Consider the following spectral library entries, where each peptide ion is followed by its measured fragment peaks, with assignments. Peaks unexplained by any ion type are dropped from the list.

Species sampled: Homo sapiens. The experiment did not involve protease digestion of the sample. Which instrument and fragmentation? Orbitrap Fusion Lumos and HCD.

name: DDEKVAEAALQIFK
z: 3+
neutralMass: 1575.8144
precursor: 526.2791
peakList:
  120.080: 12  # immonium F
  129.102: 29  # y1-H2O
  130.086: 8  # y1-NH3
  147.112: 24  # y1
  157.133: 13  # internal-AL-CO
  185.128: 6  # internal-AL
  201.087: 6  # internal-AE
  203.066: 18  # a2
  231.061: 23  # b2
  242.149: 25  # internal-LQ
  294.180: 44  # y2
  313.186: 12  # internal-ALQ
  324.707: 13  # y5²⁺
  355.234: 7  # internal-LQI
  360.103: 8  # b3
  394.174: 9  # b7²⁺
  407.264: 33  # y3
  426.271: 12  # internal-ALQI
  428.249: 12  # internal-EKVA
  429.694: 10  # b8²⁺
  488.196: 8  # b4
  517.313: 13  # y4-H2O
  518.295: 25  # y4-NH3
  535.323: 62  # y4
  569.255: 12  # b5-H2O
  587.266: 27  # b5
  609.364: 7  # y11²⁺
  640.291: 7  # b6-H2O
  648.407: 100  # y5
  658.304: 40  # b6
  719.444: 86  # y6
  769.335: 12  # b7-H2O
  787.345: 55  # b7
  790.481: 55  # y7
  840.370: 8  # b8-H2O
  858.383: 45  # b8
  911.409: 8  # b9-H2O
  919.523: 13  # y8
  929.419: 32  # b9
  990.559: 12  # y9
How sure: very strong

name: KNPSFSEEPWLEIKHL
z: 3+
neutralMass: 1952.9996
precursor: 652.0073
peakList:
  120.080: 28  # immonium F
  159.091: 20  # immonium W
  226.118: 26  # b2-NH3
  243.145: 25  # b2
  269.160: 71  # y2
  371.227: 12  # internal-EIK
  376.736: 12  # y6²⁺
  397.253: 26  # y3
  510.339: 25  # y4
  518.303: 70  # y8²⁺
  526.265: 15  # internal-EPWL
  548.234: 14  # internal-PSFSE
  574.299: 12  # b5
  621.371: 15  # y5-H2O
  639.386: 51  # y5
  643.323: 12  # b6-H2O
  644.308: 11  # b6-NH3
  677.277: 28  # internal-PSFSEE
  752.466: 69  # y6
  767.443: 12  # internal-PWLEIK
  790.372: 49  # b7
  856.435: 50  # y14²⁺
  901.404: 16  # b8-H2O
  902.393: 14  # b8-NH3
  919.413: 100  # b8
  938.546: 30  # y7
  1035.596: 65  # y8
  1202.545: 21  # b10
How sure: very strong

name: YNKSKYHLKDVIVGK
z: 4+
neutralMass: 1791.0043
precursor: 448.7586
peakList:
  129.102: 89  # y1-H2O
  130.086: 13  # y1-NH3
  136.076: 100  # immonium Y
  147.113: 21  # y1
  186.123: 14  # y2-H2O
  187.108: 14  # y2-NH3
  204.134: 61  # y2
  261.087: 6  # b2-NH3
  278.113: 9  # b2
  303.202: 57  # y3
  416.286: 23  # y4
  504.814: 7  # y9²⁺
  505.640: 7  # y13³⁺
  515.355: 5  # y5
  543.653: 11  # y14³⁺
  543.988: 15  # y14³⁺ M+1
  630.382: 10  # y6
  630.826: 6  # b10-NH3²⁺
  639.333: 13  # b10²⁺
  639.836: 15  # b10²⁺ M+1
  650.391: 5  # y11²⁺
  680.359: 8  # b11-NH3²⁺
  688.869: 27  # b11²⁺
  693.909: 11  # y12²⁺
  745.415: 8  # b12²⁺
How sure: very strong

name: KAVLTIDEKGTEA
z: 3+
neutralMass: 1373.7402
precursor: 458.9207
peakList:
  183.113: 5  # b2-NH3
  187.144: 8  # internal-LT-CO
  200.139: 6  # b2
  201.087: 21  # y2-H2O
  213.159: 5  # internal-VL
  215.139: 5  # internal-LT
  229.118: 7  # internal-ID
  245.076: 6  # internal-DE
  248.168: 6  # b5-H2O²⁺
  281.197: 8  # b3-H2O
  299.207: 25  # b3
  373.170: 6  # internal-DEK
  384.296: 7  # a4
  412.291: 53  # b4
  416.213: 9  # internal-EKGT
  430.192: 10  # internal-DEKG
  485.344: 13  # a5
  487.251: 5  # y5-H2O
  495.328: 72  # b5-H2O
  505.261: 24  # y5
  513.339: 100  # b5
  569.826: 5  # b11-H2O²⁺
  608.413: 6  # b6-H2O
  616.293: 10  # y6-H2O
  626.423: 13  # b6
  634.302: 23  # y6
  731.320: 19  # y7-H2O
  741.451: 11  # b7
  749.330: 91  # y7
  862.413: 10  # y8
  870.492: 10  # b8
How sure: very strong

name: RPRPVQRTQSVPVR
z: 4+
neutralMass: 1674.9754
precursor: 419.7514
peakList:
  158.092: 8  # y1-NH3
  175.119: 64  # y1
  186.123: 18  # y3²⁺
  205.634: 17  # b3²⁺
  257.160: 14  # y2-NH3
  371.239: 100  # y3
  402.897: 18  # b10³⁺
  415.246: 16  # p-H2O⁴⁺
  415.495: 83  # p-NH3⁴⁺
  415.745: 42  # p-NH3⁴⁺ M+1
  435.921: 36  # b11³⁺
  468.270: 17  # b12³⁺
  468.605: 25  # b12³⁺ M+1
  470.309: 6  # y4
  501.296: 33  # b13³⁺
  507.297: 94  # y13³⁺
  535.806: 13  # y9²⁺
  551.815: 24  # b9-NH3²⁺
  557.338: 7  # y5
  595.330: 32  # b10-NH3²⁺
  633.869: 41  # y11²⁺
How sure: very strong

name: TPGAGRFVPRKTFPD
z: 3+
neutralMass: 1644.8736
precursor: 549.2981
peakList:
  120.081: 2  # immonium F
  155.081: 3  # internal-PG
  171.113: 15  # a2
  199.108: 8  # b2
  231.097: 48  # y2
  378.165: 2  # y3
  393.716: 2  # b8²⁺
  511.293: 3  # b10-H2O²⁺
  515.615: 100  # y14³⁺
  543.294: 10  # p-H2O³⁺
  543.628: 15  # p-NH3³⁺
  584.339: 2  # b11²⁺
  634.864: 2  # b12²⁺
  635.362: 3  # b12²⁺ M+1
  635.859: 3  # b12²⁺ M+2
  660.360: 3  # y11²⁺
  695.882: 4  # y12²⁺
  699.393: 3  # b13-H2O²⁺
  708.398: 30  # b13²⁺
  715.887: 7  # y13-NH3²⁺
  724.393: 67  # y13²⁺
  763.915: 2  # y14-H2O²⁺
  764.412: 4  # y14-NH3²⁺
  772.919: 40  # y14²⁺
  860.462: 7  # y7
How sure: very strong